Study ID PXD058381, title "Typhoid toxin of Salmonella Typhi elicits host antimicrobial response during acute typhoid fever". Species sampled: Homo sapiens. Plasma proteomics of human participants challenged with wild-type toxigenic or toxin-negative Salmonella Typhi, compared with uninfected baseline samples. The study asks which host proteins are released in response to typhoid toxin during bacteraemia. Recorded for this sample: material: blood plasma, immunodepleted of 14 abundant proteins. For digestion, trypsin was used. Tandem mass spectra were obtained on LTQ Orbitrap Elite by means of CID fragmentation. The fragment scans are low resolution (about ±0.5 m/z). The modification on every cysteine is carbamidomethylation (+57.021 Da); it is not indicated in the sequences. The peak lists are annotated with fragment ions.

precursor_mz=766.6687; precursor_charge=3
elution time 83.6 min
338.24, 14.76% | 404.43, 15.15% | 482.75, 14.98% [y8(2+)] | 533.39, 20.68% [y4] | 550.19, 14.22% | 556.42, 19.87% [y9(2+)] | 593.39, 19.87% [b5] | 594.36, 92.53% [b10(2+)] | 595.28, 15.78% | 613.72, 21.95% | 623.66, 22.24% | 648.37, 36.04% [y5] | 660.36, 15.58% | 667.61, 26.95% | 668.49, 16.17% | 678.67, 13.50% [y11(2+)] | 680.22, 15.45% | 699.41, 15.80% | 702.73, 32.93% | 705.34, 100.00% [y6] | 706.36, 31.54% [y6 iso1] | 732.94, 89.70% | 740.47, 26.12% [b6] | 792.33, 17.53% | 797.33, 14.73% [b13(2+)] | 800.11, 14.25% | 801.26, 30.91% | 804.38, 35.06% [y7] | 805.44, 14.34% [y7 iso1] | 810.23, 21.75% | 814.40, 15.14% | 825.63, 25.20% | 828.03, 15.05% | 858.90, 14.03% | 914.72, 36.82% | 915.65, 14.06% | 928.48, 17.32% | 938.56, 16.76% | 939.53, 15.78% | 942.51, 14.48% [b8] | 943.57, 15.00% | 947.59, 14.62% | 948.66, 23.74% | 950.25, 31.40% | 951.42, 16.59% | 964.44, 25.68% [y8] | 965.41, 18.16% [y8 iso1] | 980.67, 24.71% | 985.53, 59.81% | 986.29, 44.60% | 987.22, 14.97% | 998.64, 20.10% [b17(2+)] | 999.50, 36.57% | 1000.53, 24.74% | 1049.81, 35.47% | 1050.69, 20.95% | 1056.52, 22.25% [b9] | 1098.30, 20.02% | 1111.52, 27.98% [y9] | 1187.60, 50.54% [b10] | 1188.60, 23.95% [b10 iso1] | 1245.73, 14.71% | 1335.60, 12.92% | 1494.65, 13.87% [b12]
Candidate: (pyro)-QRPEVFSDNMFCVGDETQR (99%)
Modified residues: cyclisation to pyroglutamate on the N-terminus; Elemental formula: C96H144N28O34S2; Calculated monoisotopic mass: 2296.9841 Da; Backbone bonds with an ion: 11 of 18; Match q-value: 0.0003; Residues the ladder does not order: Q1-V5, S7-D8, E16-T17, Q18-R19